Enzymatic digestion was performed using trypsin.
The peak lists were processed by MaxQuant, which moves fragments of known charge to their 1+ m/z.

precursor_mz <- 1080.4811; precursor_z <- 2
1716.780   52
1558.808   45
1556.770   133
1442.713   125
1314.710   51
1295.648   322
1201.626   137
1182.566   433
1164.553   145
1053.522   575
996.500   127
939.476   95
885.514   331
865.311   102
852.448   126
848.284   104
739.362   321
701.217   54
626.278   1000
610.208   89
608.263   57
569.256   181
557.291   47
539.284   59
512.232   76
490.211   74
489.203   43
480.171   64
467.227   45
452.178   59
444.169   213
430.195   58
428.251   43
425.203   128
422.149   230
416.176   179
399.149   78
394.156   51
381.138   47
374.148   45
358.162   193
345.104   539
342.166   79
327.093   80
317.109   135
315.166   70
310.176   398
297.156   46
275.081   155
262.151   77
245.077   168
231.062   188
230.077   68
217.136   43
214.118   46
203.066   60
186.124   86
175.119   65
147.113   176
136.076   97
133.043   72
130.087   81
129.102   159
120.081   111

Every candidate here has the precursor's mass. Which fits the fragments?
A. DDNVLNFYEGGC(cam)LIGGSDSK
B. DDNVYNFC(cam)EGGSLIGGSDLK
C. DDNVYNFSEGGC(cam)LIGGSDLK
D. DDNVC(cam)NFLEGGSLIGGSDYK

(D)
A count of matched b and y ions gives 5 for A, 5 for B, 5 for C and 20 for D.

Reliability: 99%
Peak identities: 120.081: Imm-F, 129.102: y1-H2O+, 130.087: y1-NH3+, 133.043: Imm-C(cam), 136.076: Imm-Y, 147.113: y1+, 186.124: internal NV-CO, 203.066: a2+, 214.118: internal NV, 230.077: internal DN, 231.062: b2+, 275.081: internal C(cam)N, 310.176: y2+, 315.166: internal GGSL, 317.109: a3+, 327.093: b3-H2O+, 345.104: b3+, 374.148: internal NVC(cam), 416.176: a4+, 422.149: internal C(cam)NF, 425.203: y3+, 444.169: b4+, 512.232: y4+, 569.256: y5+, 608.263: y6-H2O+, 626.278: y6+, 701.217: b6-NH3+, 739.362: y7+, 848.284: b7-NH3+, 852.448: y8+, 865.311: b7+, 939.476: y9+, 996.500: y10+, 1053.522: y11+, 1164.553: y12-H2O+, 1182.566: y12+, 1295.648: y13+, 1442.713: y14+, 1556.770: y15+, 1716.780: y16+